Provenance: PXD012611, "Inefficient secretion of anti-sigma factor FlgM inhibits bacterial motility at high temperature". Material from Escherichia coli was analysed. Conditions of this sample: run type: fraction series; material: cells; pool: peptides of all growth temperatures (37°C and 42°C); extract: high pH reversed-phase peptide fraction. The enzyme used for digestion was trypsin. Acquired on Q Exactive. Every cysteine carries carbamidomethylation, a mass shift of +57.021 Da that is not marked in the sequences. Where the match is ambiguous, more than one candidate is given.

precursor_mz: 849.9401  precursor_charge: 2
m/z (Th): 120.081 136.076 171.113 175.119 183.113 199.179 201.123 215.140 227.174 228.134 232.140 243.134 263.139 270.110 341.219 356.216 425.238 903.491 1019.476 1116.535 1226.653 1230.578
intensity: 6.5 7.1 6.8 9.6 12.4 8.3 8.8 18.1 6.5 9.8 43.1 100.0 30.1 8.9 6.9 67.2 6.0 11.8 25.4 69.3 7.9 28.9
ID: LELINPPEEAFVDGR (99%)
Modified residues: none | Chemical formula: C76H119N19O25 | Share of listed intensity explained: 80% | Backbone bonds with an ion: 7 of 14 | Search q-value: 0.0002 | From protein: Pyrimidine/purine nucleotide 5'-monophosphate nucleosidase (ppnN, P0ADS0) | Position in protein: 74-88 | Order not shown by the fragments: L1-E2, P7-D13
What each peak is:
  175.119 y(1)
  232.140 y(2)
  1019.476 y(9)
  1116.535 y(10)
  1230.578 y(11)
  243.134 b(2)
  356.216 b(3)
  215.140 a(2)
  199.179 LI-CO internal
  227.174 LI internal
  228.134 IN internal
  341.219 LIN internal
  120.081 F immonium